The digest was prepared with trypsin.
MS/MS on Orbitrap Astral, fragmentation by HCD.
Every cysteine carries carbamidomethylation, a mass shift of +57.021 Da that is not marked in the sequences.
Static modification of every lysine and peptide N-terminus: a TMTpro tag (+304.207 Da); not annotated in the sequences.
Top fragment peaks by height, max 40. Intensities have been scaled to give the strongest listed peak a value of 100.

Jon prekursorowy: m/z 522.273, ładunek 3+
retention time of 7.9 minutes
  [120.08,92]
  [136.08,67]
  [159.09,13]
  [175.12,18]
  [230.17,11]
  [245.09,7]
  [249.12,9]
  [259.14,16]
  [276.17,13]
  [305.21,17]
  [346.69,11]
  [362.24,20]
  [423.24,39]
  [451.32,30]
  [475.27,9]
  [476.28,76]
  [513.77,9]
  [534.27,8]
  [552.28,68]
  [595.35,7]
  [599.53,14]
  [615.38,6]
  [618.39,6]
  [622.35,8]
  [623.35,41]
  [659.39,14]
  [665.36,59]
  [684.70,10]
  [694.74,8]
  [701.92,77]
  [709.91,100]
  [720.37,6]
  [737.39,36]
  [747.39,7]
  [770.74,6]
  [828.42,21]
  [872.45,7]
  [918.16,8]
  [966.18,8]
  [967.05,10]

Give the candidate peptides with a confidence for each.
{"GNFNYIEFTR": "very high"}

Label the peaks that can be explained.
ion	m/z
y1	175.12
y2	276.17
y3	423.24
y4	552.28
y5	665.36
y6	828.42
b1	362.24
b2	476.28
b3	623.35
b4	737.39
y2-NH3	259.14
y4-H2O	534.27
a3	595.35
int FT	249.12
imm. F	120.08
imm. Y	136.08
whole tag	305.21

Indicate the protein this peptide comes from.
Myosin regulatory light chain 12A (MYL12A, P19105), residues 151 to 160 (not unique: other genes encoding it, 1).